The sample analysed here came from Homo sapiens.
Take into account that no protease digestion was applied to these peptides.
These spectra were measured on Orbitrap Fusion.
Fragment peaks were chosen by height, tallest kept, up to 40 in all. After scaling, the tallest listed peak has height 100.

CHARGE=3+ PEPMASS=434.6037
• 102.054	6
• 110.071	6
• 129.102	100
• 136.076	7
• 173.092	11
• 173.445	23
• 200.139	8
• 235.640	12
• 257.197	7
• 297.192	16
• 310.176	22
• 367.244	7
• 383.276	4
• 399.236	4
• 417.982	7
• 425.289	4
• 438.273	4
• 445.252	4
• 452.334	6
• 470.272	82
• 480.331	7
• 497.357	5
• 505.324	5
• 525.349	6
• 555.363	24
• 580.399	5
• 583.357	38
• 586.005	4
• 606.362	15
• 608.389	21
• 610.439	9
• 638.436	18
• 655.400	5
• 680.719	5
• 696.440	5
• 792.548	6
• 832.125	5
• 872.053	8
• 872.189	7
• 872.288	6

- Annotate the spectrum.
  b4 at 470.272 | b5 at 583.357 | a5 at 555.363 | y2 at 310.176 | int. PAK at 297.192 | y5 at 606.362 | b4²⁺ at 235.640 | a2 at 173.092 | immonium Y at 136.076 | int. RIIP at 480.331 | immonium E at 102.054 | b6 at 696.440 | int. IRI at 383.276 | int. PAKK at 425.289 | int. EIR at 399.236 | y3 at 438.273

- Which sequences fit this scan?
  1. AEIRIIPAKKY	0.99

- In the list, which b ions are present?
  b4, b5 and b6.

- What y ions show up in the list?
  y2, y3 and y5.